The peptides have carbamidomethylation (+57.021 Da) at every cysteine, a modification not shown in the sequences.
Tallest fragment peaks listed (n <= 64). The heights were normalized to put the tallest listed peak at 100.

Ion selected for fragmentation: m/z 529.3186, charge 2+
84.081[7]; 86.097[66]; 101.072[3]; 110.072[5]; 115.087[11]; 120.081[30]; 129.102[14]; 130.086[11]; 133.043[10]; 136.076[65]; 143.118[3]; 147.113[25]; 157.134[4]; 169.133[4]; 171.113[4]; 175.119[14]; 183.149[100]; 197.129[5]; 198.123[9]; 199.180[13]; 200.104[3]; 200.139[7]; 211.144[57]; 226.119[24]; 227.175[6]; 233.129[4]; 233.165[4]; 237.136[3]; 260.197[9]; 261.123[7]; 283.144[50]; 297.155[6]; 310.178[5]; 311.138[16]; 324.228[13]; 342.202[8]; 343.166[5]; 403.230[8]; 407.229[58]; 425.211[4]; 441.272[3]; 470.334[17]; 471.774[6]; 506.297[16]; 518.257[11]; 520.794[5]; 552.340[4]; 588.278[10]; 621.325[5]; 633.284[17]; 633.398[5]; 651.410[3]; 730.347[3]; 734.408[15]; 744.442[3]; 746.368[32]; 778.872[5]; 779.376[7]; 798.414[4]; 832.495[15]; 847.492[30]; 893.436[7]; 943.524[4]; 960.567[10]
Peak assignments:
| m/z | ion |
|---|---|
| 147.113 | y1 +K |
| 310.178 | y2 +Y |
| 407.229 | y3 +P |
| 506.297 | y4 +V |
| 621.325 | y5 +D |
| 734.408 | y6 +L |
| 847.492 | y7 +I |
| 960.567 | y8 +I |
| 211.144 | b2 +PI |
| 324.228 | b3 +I |
| 552.340 | b5 +LD |
| 651.410 | b6 +V |
| 129.102 | y1-H2O |
| 130.086 | y1-NH3 |
| 633.398 | b6-H2O |
| 183.149 | a2 |
| 169.133 | VP-CO internal |
| 197.129 | VP internal |
| 199.180 | II-CO internal |
| 227.175 | II internal |
| 233.129 | PY-CO internal |
| 261.123 | PY internal |
| 342.202 | ILD internal |
| 441.272 | ILDV internal |
| 84.081 | immonium K-NH3 |
| 86.097 | immonium L/I |
| 136.076 | immonium Y |
Proposed peptide: PIILDVPYK
Conf.: high
Could also be: none
Modifications: none | Formula: C52H84N10O13 | Theoretical neutral mass: 1056.6219 Da | Cleavages seen: 8 of 8 | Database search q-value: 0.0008

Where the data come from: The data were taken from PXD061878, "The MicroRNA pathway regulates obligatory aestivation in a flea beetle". The sample analysed here came from Psylliodes chrysocephalus. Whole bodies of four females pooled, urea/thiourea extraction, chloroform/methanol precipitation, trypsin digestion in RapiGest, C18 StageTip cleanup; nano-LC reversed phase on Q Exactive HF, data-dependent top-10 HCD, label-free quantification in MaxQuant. The peptides result from digestion with trypsin. The data were collected using HCD fragmentation.